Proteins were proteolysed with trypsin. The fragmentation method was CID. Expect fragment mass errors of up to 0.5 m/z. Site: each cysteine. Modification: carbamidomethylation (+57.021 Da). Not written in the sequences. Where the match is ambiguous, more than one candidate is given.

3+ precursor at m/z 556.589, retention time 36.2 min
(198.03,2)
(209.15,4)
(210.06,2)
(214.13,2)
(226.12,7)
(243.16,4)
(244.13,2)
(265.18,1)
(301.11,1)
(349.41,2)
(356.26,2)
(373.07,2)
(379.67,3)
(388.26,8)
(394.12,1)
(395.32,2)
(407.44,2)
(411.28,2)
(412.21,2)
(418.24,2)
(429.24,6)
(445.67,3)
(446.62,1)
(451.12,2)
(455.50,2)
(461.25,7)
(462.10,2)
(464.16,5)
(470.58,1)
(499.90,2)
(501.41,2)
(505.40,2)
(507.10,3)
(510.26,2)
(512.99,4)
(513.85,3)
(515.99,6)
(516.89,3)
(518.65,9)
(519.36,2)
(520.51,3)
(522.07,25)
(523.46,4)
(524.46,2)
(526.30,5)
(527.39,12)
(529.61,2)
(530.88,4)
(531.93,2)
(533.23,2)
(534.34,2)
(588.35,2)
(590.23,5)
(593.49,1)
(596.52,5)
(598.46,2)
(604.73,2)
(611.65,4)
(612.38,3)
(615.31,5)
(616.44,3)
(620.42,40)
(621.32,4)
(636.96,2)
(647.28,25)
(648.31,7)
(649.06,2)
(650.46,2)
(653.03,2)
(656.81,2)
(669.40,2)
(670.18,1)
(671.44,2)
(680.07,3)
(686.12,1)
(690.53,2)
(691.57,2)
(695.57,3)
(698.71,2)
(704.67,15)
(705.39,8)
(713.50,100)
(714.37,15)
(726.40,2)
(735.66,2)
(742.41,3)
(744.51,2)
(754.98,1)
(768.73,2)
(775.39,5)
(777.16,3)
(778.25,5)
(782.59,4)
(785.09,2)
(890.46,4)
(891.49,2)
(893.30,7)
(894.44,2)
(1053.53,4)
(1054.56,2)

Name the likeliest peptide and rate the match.
NKWWYDKGECGPK, 0.99

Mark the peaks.
y4 at 461.25 | y5 at 590.23 | y6 at 647.28 | y7 at 775.39 | y7^2 at 388.26 | y8 at 890.46 | y8^2 at 445.67 | y9 at 1053.53 | y9^2 at 527.39 | y10^2 at 620.42 | y11^2 at 713.50 | b2 at 243.16 | b3 at 429.24 | b4 at 615.31 | b6 at 893.30 | y4 isotope at 462.10 | y6 isotope at 648.31 | y8 isotope at 891.49 | b6 isotope at 894.44 | y9 isotope at 1054.56

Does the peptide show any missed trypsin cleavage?
Cleavage was missed after K2 and K7, for a total of 2.

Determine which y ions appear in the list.
y4, y5, y6, y7, y8, y9, y10 and y11.

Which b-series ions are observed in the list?
b2, b3, b4 and b6.